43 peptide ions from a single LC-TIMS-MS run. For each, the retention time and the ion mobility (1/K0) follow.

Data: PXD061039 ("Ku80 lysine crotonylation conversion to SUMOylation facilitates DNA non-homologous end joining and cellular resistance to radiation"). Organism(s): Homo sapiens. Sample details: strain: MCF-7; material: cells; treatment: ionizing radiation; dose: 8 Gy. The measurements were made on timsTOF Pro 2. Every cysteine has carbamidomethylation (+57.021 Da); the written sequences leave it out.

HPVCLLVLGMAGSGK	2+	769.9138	45.9	1.045
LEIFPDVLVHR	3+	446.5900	58.0	0.790
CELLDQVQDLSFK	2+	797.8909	61.8	1.062
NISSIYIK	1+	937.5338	26.3	1.128
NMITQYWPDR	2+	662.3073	45.3	0.946
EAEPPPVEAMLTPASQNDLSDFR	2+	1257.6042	68.6	1.312
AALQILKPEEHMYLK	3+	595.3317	36.5	0.884
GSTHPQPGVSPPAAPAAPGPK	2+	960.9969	15.1	1.120
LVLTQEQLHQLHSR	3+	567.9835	18.6	0.859
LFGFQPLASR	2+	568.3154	52.2	0.911
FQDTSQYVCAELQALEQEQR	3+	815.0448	67.1	1.038
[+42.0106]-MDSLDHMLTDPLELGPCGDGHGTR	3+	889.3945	78.4	1.009
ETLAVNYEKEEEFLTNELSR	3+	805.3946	64.9	0.960
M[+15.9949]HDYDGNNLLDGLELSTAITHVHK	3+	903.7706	55.3	1.118
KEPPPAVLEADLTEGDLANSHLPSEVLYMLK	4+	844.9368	79.5	0.936
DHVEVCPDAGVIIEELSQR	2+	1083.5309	66.7	1.215
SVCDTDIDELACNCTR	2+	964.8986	32.6	1.119
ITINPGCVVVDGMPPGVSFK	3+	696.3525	69.8	0.891
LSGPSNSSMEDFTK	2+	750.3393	24.8	1.008
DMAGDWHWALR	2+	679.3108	49.4	1.004
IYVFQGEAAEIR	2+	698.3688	41.0	1.002
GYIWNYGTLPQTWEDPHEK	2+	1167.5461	58.1	1.242
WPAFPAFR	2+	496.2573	57.3	0.830
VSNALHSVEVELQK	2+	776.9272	29.7	1.079
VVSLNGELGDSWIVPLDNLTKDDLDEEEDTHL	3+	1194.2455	82.6	1.116
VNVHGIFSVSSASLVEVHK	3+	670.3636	44.7	0.985
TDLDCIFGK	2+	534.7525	41.5	0.869
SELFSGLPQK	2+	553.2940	32.3	0.876
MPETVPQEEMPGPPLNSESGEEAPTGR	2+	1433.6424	44.7	1.345
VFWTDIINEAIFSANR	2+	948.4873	86.7	1.147
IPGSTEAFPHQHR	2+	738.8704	7.2	1.062
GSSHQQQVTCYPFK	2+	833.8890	12.1	1.047
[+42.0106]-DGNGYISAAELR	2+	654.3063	41.0	0.963
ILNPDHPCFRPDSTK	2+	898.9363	15.0	1.094
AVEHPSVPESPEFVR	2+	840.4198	27.1	1.094
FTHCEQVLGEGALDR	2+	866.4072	23.5	1.065
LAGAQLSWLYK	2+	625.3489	51.7	0.944
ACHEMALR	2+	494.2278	1.1	0.843
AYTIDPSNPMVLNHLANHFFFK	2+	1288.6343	70.6	1.343
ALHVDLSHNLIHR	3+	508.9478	23.3	0.802
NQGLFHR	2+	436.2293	4.4	0.793
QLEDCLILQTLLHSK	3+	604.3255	69.9	0.888
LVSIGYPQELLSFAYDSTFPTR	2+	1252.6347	85.7	1.317